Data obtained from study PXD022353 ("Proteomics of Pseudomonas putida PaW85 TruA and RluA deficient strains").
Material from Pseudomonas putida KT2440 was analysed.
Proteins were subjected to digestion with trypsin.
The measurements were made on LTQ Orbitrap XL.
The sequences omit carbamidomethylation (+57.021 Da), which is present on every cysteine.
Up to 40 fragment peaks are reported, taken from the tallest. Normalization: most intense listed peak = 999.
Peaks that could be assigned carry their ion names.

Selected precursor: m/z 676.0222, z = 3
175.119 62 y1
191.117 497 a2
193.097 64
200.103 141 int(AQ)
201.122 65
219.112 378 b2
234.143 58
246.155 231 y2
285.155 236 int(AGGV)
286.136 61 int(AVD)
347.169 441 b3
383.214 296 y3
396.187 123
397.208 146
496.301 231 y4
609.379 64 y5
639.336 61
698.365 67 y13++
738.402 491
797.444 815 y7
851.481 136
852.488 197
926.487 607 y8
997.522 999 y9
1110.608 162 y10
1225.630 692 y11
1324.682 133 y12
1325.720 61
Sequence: FAQAGGVAVDIAEGMLLHAR (confidence 0.99)
Mods: none | Calculated monoisotopic mass: 2025.0466 Da | Precursor error: -0.9 ppm | Explained intensity: 81% | Bond coverage: 14 of 19 | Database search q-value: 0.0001 | Source protein: Malonyl-[acyl-carrier protein] O-methyltransferase (bioC, Q88QW9) | Taxon: Pseudomonas putida | Neutral mass: 2025.045 Da